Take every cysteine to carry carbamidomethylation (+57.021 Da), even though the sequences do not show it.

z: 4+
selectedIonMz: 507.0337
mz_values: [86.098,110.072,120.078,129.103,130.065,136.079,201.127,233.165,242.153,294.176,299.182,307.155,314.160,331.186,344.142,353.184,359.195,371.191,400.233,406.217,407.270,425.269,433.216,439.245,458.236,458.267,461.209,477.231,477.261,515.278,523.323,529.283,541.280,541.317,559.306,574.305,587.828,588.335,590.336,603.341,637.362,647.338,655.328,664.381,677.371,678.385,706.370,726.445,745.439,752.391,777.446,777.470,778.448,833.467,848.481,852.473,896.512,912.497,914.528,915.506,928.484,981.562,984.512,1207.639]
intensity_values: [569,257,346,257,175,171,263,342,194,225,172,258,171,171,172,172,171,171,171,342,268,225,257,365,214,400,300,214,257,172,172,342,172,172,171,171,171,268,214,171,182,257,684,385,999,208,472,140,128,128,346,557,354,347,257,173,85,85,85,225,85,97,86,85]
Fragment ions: 677.37 is y12-NH3++ | 655.33 is b6 | 86.10 is imm. L/I | 120.08 is imm. F | 777.45 is y7 | 407.27 is y3 | 110.07 is imm. H | 294.18 is y2 | 425.27 is b4 | 637.36 is y11++ | 344.14 is int. LDD | 371.19 is int. PSSV | 587.83 is y10++ | 752.39 is b7 | 896.51 is y8-H2O
First choice: TPLLDDPVFIHPSSVLFK
Confidence in the match: 90%
Modifications: none
Calculated mass: 2024.0983 Da
Error: +3.7 ppm
Intensity explained: 30%
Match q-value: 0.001
Protein's organism: Homo sapiens
Order not fixed by the main ion series: T1-L4, F9-H11, P12-V15, F17-K18

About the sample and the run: The sample analysed here came from Homo sapiens. Sample conditions: material: induced pluripotent stem cells; strain: 32R1-P32. The peptides come from proteins digested with trypsin. Measured on TripleTOF 5600.